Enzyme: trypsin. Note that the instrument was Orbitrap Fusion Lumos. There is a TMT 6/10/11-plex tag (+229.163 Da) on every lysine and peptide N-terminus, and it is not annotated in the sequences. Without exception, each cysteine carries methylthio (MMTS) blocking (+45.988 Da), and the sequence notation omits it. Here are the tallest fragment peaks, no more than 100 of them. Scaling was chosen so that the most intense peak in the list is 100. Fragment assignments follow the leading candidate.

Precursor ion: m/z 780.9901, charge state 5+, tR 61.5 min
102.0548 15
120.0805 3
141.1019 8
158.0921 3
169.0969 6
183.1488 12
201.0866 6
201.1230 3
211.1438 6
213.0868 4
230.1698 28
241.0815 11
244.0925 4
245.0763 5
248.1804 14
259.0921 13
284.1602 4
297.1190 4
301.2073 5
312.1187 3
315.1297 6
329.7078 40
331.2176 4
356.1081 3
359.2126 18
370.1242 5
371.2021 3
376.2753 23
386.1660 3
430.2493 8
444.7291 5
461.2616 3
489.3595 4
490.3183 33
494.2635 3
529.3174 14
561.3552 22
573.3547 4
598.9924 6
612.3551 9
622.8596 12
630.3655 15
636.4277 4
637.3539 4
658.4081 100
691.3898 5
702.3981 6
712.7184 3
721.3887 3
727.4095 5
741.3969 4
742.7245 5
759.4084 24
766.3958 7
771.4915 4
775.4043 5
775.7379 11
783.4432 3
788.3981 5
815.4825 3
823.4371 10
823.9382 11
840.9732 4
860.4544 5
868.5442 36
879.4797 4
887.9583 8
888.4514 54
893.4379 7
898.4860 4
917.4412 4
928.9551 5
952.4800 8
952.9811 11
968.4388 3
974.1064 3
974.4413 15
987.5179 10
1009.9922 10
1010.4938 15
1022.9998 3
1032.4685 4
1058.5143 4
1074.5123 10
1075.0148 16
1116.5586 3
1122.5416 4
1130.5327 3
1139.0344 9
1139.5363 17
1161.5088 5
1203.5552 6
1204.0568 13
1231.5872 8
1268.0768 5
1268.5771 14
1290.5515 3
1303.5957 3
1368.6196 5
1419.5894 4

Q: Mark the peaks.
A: 376.2753 -> y1, 490.3183 -> y2, 561.3552 -> y3, 658.4081 -> y4, 329.7078 -> y4²⁺, 771.4915 -> y5, 868.5442 -> y6, 301.2073 -> b1, 430.2493 -> b2, 529.3174 -> b3, 630.3655 -> b4, 759.4084 -> b5, 888.4514 -> b6, 987.5179 -> b7, 1116.5586 -> b8, 1231.5872 -> b9, 823.4371 -> b11²⁺, 887.9583 -> b12²⁺, 952.4800 -> b13²⁺, 1009.9922 -> b14²⁺, 1074.5123 -> b15²⁺, 1139.0344 -> b16²⁺, 1203.5552 -> b17²⁺, 1268.0768 -> b18²⁺, 1303.5957 -> b19²⁺, 612.3551 -> b4-H2O, 741.3969 -> b5-H2O, 860.4544 -> a6, 141.1019 -> internal PA-CO, 169.0969 -> internal PA, 183.1488 -> internal LP-CO, 201.0866 -> internal EA, 201.1230 -> internal VT, 211.1438 -> internal LP, 241.0815 -> internal EE-H2O, 244.0925 -> internal EN, 245.0763 -> internal ED, 259.0921 -> internal EE, 297.1190 -> internal AEN-H2O, 315.1297 -> internal AEN, 386.1660 -> internal AENA, 102.0548 -> immonium E, 230.1698 -> cleaved tag, 823.9382 -> b11²⁺ M+1, 952.9811 -> b13²⁺ M+1, 1010.4938 -> b14²⁺ M+1, 1075.0148 -> b15²⁺ M+1, 1139.5363 -> b16²⁺ M+1, 1204.0568 -> b17²⁺ M+1, 1268.5771 -> b18²⁺ M+1

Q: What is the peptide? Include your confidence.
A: AEVTEEVEDGKEEDEEEEAENALPIPANK, 99%

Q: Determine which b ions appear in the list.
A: b1, b2, b3, b4, b5, b6, b7, b8, b9, b11, b12, b13, b14, b15, b16, b17, b18 and b19.